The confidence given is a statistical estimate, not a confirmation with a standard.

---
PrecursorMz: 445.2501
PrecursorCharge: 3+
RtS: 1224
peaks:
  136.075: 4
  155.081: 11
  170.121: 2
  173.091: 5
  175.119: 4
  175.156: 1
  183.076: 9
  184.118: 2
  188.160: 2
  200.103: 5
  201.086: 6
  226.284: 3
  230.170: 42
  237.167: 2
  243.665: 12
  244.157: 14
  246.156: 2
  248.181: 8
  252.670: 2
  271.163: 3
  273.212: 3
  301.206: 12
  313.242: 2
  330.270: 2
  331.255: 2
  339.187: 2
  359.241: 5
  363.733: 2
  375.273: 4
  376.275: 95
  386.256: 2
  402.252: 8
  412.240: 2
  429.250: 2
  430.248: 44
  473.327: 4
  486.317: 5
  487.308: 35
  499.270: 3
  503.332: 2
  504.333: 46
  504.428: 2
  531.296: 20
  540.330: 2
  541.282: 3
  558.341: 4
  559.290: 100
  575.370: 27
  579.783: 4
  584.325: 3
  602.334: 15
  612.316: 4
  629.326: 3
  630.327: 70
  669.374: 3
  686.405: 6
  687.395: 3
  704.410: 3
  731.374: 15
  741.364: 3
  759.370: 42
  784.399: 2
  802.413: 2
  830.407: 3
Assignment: (tmt)-AEEAEAQK(tmt)
Chance of being right: 99%
Precursor error: -0.5 ppm
Explained intensity: 85%
Cleavages seen: 7 of 7
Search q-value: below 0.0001
Residues the ladder does not order: none
Peak labels: 559.290 = b3 | 376.275 = y1 | 630.327 = b4 | 504.333 = y2 | 430.248 = b2 | 230.170 = tag ion | 759.370 = b5 | 487.308 = y2-NH3 | 575.370 = y3 | 531.296 = a3 | 602.334 = a4 | 731.374 = a5 | 244.157 = y2-NH3++ | 301.206 = b1 | 183.076 = EA-H2O internal | 402.252 = a2 | 201.086 = EA internal | 686.405 = y4-H2O | 173.091 = EA-CO internal | 200.103 = AQ internal | 612.316 = b4-H2O | 558.341 = y3-NH3 | 541.282 = b3-H2O | 830.407 = b6 | 273.212 = a1 | 741.364 = b5-H2O | 704.410 = y4 | 252.670 = y2++ | 802.413 = a6 | 412.240 = b2-H2O

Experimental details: The material is from Homo sapiens. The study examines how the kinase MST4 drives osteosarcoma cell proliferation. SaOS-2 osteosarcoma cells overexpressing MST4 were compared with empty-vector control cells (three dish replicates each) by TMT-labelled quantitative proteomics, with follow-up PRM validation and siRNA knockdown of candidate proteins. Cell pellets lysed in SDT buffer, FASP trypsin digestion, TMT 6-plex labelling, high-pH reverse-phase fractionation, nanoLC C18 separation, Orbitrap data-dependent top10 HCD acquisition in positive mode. Conditions of this sample: strain: SaOS-2; material: osteosarcoma cells; tmt mix: MST4 overexpression and empty vector control, three replicates each. Protease for the digest: trypsin. The peptide ions were fragmented by HCD; the mass spectrometer was Orbitrap Fusion.